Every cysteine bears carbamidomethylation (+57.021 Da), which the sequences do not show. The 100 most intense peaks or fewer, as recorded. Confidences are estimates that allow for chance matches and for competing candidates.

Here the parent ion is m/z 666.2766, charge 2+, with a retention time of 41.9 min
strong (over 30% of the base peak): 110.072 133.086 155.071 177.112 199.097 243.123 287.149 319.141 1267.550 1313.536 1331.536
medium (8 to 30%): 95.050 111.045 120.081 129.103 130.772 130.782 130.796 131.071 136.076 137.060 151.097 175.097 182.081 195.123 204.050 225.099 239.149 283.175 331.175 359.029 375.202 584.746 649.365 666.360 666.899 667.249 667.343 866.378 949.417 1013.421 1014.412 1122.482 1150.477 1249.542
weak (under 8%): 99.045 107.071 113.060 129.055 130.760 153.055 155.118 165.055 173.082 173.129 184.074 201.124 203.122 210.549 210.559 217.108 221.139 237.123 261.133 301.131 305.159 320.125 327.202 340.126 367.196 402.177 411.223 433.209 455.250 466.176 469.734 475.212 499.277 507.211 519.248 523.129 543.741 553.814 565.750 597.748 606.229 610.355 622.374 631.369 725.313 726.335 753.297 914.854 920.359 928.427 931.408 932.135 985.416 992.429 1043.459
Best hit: HSDHEFLM(ox)HY
Chance of being right: 99%
Also possible: -
PTMs: oxidation on M8 | Elemental formula: C59H78N16O18S | Calculated monoisotopic mass: 1330.5401 Da | Matched intensity: 22% | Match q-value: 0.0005 | Taxon: Homo sapiens | Neutral mass: 1330.539 Da
Marked peaks: 182.081 = y(1)+; 319.141 = y(2)+; 466.176 = y(3)+; 726.335 = y(5)+; 992.429 = y(7)+; 597.748 = y(9)++; 225.099 = b(2)+; 340.126 = b(3)+; 606.229 = b(5)+; 753.297 = b(6)+; 866.378 = b(7)+; 1013.421 = b(8)+; 507.211 = b(8)++; 1150.477 = b(9)+; 301.131 = y(2)-H2O+; 402.177 = y(3)-CH4SO+; 928.427 = y(7)-CH4SO+; 1043.459 = y(8)-CH4SO+; 565.750 = y(9)-CH4SO++; 949.417 = b(8)-CH4SO+; 985.416 = a(8)+; 1122.482 = a(9)+; 110.072 = immonium H; 120.081 = immonium F; 136.076 = immonium Y

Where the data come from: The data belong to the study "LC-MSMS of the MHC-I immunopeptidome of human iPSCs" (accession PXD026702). Source organism: Homo sapiens. Prep note: protease digestion skipped. Instrument: Q Exactive HF.